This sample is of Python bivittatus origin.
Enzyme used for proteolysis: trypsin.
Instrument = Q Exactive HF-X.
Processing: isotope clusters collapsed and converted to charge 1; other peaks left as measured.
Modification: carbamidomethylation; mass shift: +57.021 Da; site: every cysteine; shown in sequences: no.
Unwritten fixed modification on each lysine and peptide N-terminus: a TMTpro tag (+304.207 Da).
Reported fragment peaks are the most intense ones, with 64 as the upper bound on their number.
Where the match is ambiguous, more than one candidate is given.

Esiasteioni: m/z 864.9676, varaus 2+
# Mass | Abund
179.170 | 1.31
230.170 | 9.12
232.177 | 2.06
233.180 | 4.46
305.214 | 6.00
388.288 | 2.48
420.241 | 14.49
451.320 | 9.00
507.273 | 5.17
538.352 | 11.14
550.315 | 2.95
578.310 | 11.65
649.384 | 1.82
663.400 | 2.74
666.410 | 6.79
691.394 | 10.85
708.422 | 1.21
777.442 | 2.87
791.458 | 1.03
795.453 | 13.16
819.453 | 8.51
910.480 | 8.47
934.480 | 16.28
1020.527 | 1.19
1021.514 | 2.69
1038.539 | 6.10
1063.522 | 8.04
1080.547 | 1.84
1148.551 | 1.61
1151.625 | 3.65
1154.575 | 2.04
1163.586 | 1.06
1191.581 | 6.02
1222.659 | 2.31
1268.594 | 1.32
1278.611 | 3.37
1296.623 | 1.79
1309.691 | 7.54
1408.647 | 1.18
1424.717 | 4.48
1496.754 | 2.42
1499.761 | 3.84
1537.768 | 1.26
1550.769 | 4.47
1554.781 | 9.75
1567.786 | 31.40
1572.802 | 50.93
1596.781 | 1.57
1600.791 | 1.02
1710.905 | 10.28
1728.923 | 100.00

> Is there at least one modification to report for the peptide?
No modifications to list.

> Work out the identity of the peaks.
451.32: y1
538.35: y2
666.41: y3
795.45: y4
910.48: y5
1038.54: y6
1151.63: y7
1222.66: y8
1309.69: y9
420.24: b1
507.27: b2
578.31: b3
691.39: b4
819.45: b5
934.48: b6
1063.52: b7
1191.58: b8
1278.61: b9
649.38: y3-NH3
777.44: y4-H2O
1020.53: y6-H2O
1021.51: y6-NH3
550.32: a3
663.40: a4
791.46: a5
1163.59: a8
1728.92: prec
305.21: whole tag

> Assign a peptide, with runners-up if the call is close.
DSALQDEQSK - high, 99%

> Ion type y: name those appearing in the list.
y1, y2, y3, y4, y5, y6, y7, y8 and y9.

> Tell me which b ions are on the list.
b1, b2, b3, b4, b5, b6, b7, b8 and b9.